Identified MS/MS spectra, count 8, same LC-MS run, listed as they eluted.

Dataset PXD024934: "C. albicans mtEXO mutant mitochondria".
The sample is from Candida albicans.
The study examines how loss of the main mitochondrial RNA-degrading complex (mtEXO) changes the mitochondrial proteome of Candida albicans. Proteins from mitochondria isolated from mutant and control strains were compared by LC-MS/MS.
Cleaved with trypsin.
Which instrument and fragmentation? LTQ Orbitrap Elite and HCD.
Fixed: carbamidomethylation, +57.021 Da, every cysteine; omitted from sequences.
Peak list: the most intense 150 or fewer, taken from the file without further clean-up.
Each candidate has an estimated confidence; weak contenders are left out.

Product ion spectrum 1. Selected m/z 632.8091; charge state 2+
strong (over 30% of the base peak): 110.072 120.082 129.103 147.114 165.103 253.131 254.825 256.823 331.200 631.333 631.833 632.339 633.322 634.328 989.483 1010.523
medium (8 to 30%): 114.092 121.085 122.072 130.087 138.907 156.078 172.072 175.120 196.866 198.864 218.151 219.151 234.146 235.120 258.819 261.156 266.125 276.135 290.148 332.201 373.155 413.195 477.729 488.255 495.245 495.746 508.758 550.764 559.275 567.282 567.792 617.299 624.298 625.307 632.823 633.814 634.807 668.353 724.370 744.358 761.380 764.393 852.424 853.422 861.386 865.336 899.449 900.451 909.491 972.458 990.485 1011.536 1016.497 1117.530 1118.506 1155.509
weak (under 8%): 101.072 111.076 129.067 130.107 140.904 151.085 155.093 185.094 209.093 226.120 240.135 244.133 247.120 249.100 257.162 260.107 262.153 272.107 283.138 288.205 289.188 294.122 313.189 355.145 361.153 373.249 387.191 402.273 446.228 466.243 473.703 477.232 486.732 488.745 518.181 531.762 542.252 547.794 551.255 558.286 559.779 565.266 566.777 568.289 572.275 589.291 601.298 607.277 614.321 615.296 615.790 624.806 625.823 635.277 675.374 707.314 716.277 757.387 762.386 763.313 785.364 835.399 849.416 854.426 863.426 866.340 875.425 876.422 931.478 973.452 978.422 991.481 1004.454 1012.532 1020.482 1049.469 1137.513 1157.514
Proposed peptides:
- FQHQAELQNK with a sodium ion in place of a proton (+21.982 Da); the site is not settled | 90%
Protein match: ATP synthase assembly factor FMC1, mitochondrial (CAALFM_C109620CA, Q5APE0) | Protein's organism: Candida albicans
Interpreted peaks:
imm Q: 101.072
imm H: 110.072
imm H iso1: 111.076
imm F: 120.082
imm F iso1: 121.085
y1-H2O: 129.103
y1-NH3: 130.087
y1-H2O iso1: 130.107
y1: 147.114
y2-NH3: 244.133
y2: 261.156
b2: 276.135
b6-H2O²⁺: 373.155
b3: 413.195
y8-NH3²⁺: 486.732
y8²⁺: 495.245
y8²⁺ iso1: 495.746
y9-NH3²⁺: 550.764
y9²⁺: 559.275
y9²⁺ iso1: 559.779
precursor-NH3²⁺: 624.298
y6: 724.370
b6: 763.313
y7-NH3: 835.399
y7: 852.424
y7 iso1: 853.422
y7 iso2: 854.426
y8-NH3: 972.458
y8: 989.483
y8 iso1: 990.485
y8 iso2: 991.481
b8: 1004.454
b9: 1118.506

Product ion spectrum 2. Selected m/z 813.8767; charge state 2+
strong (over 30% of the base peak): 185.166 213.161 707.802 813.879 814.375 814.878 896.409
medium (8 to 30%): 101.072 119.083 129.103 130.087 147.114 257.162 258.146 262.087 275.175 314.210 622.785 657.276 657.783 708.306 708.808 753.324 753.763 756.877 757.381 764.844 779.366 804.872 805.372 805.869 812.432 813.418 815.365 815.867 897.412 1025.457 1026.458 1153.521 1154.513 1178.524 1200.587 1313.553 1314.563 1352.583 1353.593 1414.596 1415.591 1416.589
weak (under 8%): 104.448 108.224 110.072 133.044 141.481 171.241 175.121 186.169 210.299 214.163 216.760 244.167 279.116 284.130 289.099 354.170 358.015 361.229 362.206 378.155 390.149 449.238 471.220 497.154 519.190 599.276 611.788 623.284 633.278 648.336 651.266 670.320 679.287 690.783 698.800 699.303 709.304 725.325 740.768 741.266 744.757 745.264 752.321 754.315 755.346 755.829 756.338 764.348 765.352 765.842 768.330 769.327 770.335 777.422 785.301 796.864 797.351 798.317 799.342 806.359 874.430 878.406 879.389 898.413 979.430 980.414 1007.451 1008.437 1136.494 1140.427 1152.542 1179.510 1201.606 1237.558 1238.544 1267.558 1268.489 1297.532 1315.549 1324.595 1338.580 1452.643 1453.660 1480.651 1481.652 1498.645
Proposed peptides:
- VLTCQEPEAQSSQK plus a sodium ion in place of a proton (+21.982 Da), site not determined | 90%
Protein match: Protoheme IX farnesyltransferase, mitochondrial (CAALFM_C502040WA, A0A1D8PNE8) | Protein's organism: Candida albicans
Interpreted peaks:
imm Q: 101.072
y1-H2O: 129.103
y1-NH3: 130.087
imm C(cam): 133.044
y1: 147.114
a2: 185.166
a2 iso1: 186.169
b2: 213.161
b2 iso1: 214.163
y2-H2O: 257.162
y2-NH3: 258.146
internal-TC: 262.087
y2: 275.175
internal-CQ: 289.099
b3: 314.210
y3: 362.206
internal-TCQ: 390.149
y4: 449.238
internal-TCQE: 519.190
y6: 648.336
y11²⁺: 657.276
y11²⁺ iso1: 657.783
y12-H2O²⁺: 698.800
y12-H2O²⁺ iso1: 699.303
y12²⁺: 707.802
y12²⁺ iso1: 708.306
y12²⁺ iso2: 708.808
y12²⁺ iso3: 709.304
y13-H2O²⁺: 755.346
y13-NH3²⁺: 755.829
y13²⁺: 764.348
y13²⁺ iso1: 764.844
y13²⁺ iso2: 765.352
precursor-H2O²⁺: 804.872
precursor-NH3²⁺: 805.372
precursor-NH3²⁺ iso1: 805.869
precursor²⁺: 813.879
precursor²⁺ iso1: 814.375
precursor²⁺ iso2: 814.878
y8-H2O: 878.406
y8-NH3: 879.389
y8: 896.409
y8 iso1: 897.412
y8 iso2: 898.413
b8: 979.430
y9-H2O: 1007.451
y9-NH3: 1008.437
y9: 1025.457
y9 iso1: 1026.458
y10-NH3: 1136.494
y10: 1153.521
b10: 1178.524
y11: 1313.553
y11 iso1: 1314.563
a12: 1324.595
b12: 1352.583
b12 iso1: 1353.593
y12: 1414.596
y12 iso1: 1415.591
y12 iso2: 1416.589
a13: 1452.643
b13: 1480.651
b13 iso1: 1481.652

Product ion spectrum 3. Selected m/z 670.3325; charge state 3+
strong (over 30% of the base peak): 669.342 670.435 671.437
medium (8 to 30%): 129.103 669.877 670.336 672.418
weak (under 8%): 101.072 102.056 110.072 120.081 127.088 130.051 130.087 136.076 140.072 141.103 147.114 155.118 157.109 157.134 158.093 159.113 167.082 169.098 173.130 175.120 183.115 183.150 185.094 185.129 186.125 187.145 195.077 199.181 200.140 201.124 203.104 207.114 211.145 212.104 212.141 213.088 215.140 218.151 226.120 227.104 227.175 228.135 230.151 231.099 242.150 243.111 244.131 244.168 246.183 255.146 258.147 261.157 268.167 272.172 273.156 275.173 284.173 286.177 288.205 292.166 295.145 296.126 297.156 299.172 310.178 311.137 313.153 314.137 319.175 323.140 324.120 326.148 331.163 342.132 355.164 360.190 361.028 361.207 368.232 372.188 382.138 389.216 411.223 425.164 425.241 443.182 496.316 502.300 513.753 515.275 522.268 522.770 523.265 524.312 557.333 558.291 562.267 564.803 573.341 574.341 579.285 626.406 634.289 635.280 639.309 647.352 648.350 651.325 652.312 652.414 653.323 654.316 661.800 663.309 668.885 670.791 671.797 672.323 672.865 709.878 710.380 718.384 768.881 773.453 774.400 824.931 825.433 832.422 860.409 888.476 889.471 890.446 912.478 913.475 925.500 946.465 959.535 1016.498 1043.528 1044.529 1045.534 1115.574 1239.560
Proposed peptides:
- ETETETETKADTVAINQK isolated at M+1 | 99%
Modifications: none | Protein match: Pex11p (PEX11, A0A1D8PQD7) | Protein's organism: Candida albicans
Interpreted peaks:
imm Q: 101.072
a1: 102.056
y1-H2O: 129.103
y1-NH3: 130.087
y1: 147.114
a2: 203.104
b2-H2O: 213.088
b2: 231.099
y2-NH3: 258.147
y2: 275.173
internal-AIN: 299.172
b3-H2O: 342.132
y3-NH3: 372.188
y3: 389.216
b4-H2O: 443.182
y4: 502.300
y5: 573.341
y5 iso1: 574.341
y6: 672.418
y13²⁺: 709.878
y13²⁺ iso1: 710.380
y7: 773.453
y14²⁺: 774.400
y15²⁺: 824.931
y15²⁺ iso1: 825.433
y8: 888.476
y9: 959.535

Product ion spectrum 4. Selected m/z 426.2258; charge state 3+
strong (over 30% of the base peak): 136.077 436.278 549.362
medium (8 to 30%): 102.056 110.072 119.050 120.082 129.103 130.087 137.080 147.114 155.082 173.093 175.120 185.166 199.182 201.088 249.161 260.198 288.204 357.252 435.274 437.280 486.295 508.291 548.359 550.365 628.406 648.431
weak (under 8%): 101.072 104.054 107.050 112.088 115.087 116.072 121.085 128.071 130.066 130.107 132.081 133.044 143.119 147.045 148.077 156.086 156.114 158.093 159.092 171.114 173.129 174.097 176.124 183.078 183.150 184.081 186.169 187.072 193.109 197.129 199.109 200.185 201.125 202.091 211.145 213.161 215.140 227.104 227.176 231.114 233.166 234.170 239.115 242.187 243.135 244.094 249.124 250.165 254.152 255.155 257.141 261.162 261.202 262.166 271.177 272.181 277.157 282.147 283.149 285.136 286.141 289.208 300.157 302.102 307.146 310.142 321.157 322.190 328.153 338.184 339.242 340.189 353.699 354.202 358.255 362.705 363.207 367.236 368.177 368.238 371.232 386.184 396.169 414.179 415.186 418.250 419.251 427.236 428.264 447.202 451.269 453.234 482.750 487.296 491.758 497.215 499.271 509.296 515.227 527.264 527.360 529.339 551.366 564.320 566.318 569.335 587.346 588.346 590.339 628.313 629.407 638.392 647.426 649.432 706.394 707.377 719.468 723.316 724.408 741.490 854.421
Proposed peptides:
- YLEFHTPELK | 90%
Modifications: none | Protein match: Sphingolipid C9-methyltransferase (MTS1, Q5APD4) | Protein's organism: Candida albicans
Interpreted peaks:
imm E: 102.056
imm H: 110.072
imm F: 120.082
imm F iso1: 121.085
y1-H2O: 129.103
y1-NH3: 130.087
y1-H2O iso1: 130.107
imm Y: 136.077
imm Y iso1: 137.080
y1: 147.114
y2-H2O: 242.187
a2: 249.161
a2 iso1: 250.165
y2: 260.198
y2 iso1: 261.202
b2: 277.157
internal-TPE-H2O: 310.142
internal-TPE: 328.153
internal-PEL: 340.189
y6-H2O²⁺: 353.699
y6-H2O²⁺ iso1: 354.202
y6²⁺: 362.705
y6²⁺ iso1: 363.207
internal-FHT-H2O: 368.177
y3-H2O: 371.232
internal-FHT: 386.184
internal-EFH-H2O: 396.169
internal-EFH: 414.179
internal-EFH iso1: 415.186
y4: 486.295
y4 iso1: 487.296
y8-H2O²⁺: 491.758
internal-EFHT: 515.227
internal-LEFH: 527.264
y5-H2O: 569.335
y5: 587.346
y5 iso1: 588.346
y6-H2O: 706.394
y6-NH3: 707.377
y6: 724.408

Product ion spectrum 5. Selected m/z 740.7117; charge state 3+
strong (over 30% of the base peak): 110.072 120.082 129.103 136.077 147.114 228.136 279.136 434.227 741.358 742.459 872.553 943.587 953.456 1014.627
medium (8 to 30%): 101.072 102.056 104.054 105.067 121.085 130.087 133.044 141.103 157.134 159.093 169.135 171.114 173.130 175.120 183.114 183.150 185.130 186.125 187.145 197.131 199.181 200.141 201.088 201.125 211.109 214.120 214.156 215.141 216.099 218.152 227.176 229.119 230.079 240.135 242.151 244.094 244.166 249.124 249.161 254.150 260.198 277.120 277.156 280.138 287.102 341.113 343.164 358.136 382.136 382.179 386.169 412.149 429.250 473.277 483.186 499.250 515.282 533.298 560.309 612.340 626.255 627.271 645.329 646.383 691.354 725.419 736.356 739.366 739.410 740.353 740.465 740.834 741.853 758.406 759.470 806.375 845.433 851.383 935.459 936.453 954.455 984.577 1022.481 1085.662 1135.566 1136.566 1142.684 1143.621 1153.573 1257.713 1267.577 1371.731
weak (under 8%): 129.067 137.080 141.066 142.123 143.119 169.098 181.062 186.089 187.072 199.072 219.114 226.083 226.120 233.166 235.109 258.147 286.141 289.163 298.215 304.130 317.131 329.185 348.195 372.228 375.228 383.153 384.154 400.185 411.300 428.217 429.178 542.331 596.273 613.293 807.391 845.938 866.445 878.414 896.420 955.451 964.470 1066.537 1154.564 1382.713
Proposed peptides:
- LTSLAHENSISLFDMGQVEK isolated at M+1 | 90%
Modifications: none | Protein match: Faa2-1p (FAA2-1, A0A1D8PHL1) | Protein's organism: Candida albicans
Interpreted peaks:
imm Q: 101.072
imm E: 102.056
imm M: 104.054
imm H: 110.072
imm F: 120.082
imm F iso1: 121.085
y1-H2O: 129.103
y1-NH3: 130.087
y1: 147.114
a2: 187.145
b2-H2O: 197.131
b2: 215.141
y2-H2O: 258.147
internal-MGQ: 317.131
internal-SLF: 348.195
y3: 375.228
y5: 560.309
y6: 691.354
y7: 806.375
b8: 866.445
b9-H2O: 935.459
b9: 953.456
b9 iso1: 954.455
b9 iso2: 955.451
b10: 1066.537
b11-H2O: 1135.566
b11-H2O iso1: 1136.566
b11: 1153.573

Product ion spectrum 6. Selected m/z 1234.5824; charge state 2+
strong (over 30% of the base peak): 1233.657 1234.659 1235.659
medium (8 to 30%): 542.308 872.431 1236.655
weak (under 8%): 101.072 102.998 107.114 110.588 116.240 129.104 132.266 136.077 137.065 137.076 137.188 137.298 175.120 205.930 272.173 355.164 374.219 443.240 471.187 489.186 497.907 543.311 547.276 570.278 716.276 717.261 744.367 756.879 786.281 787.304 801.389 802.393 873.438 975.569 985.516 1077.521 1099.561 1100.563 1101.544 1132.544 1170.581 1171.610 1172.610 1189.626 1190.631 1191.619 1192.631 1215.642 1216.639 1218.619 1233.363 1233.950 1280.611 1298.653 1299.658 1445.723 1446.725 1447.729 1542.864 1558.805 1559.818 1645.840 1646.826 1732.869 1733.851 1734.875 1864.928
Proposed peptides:
- SGTGDANMSSLFQANLAGSDVGGGPR isolated at M+2 | 99%
Modifications: none | Protein match: Dolichyl-phosphate-mannose--protein mannosyltransferase 2 (PMT2, Q5ADM9) | Protein's organism: Candida albicans
Interpreted peaks:
imm Q: 101.072
y1: 175.120
y2: 272.173
y5: 443.240
b6-H2O: 471.187
y6: 542.308
y6 iso1: 543.311
b8-H2O: 716.276
b8-NH3: 717.261
y8: 744.367
y9: 801.389
y9 iso1: 802.393
y10: 872.431
y10 iso1: 873.438
y11: 985.516
y12: 1099.561
y12 iso1: 1100.563
y13: 1170.581
y14: 1298.653
y14 iso1: 1299.658
y15: 1445.723
y15 iso1: 1446.725
y15 iso2: 1447.729
y16: 1558.805
y16 iso1: 1559.818
y17: 1645.840
y18: 1732.869

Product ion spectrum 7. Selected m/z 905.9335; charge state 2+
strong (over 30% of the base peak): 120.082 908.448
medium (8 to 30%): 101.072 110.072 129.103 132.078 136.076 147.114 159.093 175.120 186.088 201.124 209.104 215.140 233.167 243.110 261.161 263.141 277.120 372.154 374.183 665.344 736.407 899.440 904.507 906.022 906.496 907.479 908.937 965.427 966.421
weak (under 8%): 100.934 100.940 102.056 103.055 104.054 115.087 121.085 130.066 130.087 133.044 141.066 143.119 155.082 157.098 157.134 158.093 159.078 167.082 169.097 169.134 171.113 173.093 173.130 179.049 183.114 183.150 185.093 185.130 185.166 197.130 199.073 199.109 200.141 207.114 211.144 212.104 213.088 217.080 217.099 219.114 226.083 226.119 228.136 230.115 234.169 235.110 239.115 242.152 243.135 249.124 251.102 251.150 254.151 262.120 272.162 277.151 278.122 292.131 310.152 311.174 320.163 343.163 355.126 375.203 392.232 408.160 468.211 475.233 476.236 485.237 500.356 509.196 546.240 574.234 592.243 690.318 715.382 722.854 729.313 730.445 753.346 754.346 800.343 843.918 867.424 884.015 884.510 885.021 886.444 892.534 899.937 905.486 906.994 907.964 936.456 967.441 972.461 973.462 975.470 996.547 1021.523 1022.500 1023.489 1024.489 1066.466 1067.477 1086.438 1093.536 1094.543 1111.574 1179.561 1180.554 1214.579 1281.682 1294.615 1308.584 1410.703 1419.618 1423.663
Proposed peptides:
- FINQELTPDMFTHAF | 95%
Modifications: none | Protein match: Mitochondrial 54S ribosomal protein MRPL1 (CAALFM_C500030WA, A0A1D8PMT8) | Protein's organism: Candida albicans
Interpreted peaks:
imm Q: 101.072
imm E: 102.056
imm M: 104.054
imm H: 110.072
imm F: 120.082
imm F iso1: 121.085
y2-H2O: 219.114
a2: 233.167
a2 iso1: 234.169
b2: 261.161
internal-THA: 310.152
internal-NQE: 372.154
y3: 374.183
b3: 375.203
y4: 475.233
y4 iso1: 476.236
internal-INQE: 485.237
internal-PDMFT: 592.243
y6: 753.346
y6 iso1: 754.346
y8: 965.427
y9: 1066.466
y9 iso1: 1067.477
y10: 1179.561
y11: 1308.584
y12-NH3: 1419.618

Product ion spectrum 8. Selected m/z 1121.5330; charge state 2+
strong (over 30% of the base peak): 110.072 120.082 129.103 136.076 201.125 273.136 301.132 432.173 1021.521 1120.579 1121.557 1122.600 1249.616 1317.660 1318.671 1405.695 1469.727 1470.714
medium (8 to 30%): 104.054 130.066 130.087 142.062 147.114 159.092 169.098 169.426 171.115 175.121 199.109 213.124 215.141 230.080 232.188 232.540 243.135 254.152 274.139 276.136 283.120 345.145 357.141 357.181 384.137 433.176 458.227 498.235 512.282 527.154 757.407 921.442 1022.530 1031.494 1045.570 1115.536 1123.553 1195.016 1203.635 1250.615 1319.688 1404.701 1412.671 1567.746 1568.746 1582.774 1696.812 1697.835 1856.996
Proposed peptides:
- NWMLEYSPSVLFMMDHIK isolated at M+1 | 99%
Modifications: none | Protein match: Mitochondrial inner membrane protease ATP23 (ATP23, Q59Z51) | Protein's organism: Candida albicans
Interpreted peaks:
imm M: 104.054
imm H: 110.072
imm F: 120.082
y1-H2O: 129.103
y1-NH3: 130.087
imm Y: 136.076
y1: 147.114
imm W: 159.092
internal-LE-CO: 215.141
internal-LE: 243.135
a2: 273.136
a2 iso1: 274.139
b2-H2O: 283.120
b2: 301.132
internal-MDH: 384.137
b3: 432.173
b3 iso1: 433.176
y4: 512.282
y7: 921.442
y11: 1317.660
y11 iso1: 1318.671
y12: 1404.701
y12 iso1: 1405.695
y13: 1567.746
y13 iso1: 1568.746
y14: 1696.812